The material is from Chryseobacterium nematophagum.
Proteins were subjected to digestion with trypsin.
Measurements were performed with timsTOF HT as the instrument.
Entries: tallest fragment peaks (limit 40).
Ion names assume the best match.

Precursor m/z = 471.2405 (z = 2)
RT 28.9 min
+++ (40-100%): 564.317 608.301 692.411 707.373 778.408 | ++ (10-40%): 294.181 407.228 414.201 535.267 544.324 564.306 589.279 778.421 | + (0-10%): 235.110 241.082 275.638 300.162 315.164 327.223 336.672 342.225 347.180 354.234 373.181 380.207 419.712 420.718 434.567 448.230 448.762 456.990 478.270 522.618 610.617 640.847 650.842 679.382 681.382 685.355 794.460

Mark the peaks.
{"y2 +FK": 294.181, "y5 +NEA": 608.301, "y6 +V": 707.373, "y7 +A": 778.408, "b2 +YA": 235.110, "int AVNE": 414.201}

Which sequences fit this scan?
{"YAVNEAFK": "98%"}

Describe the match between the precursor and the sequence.
Referenced to the computed m/z of 471.2400, the error is +1.1 ppm.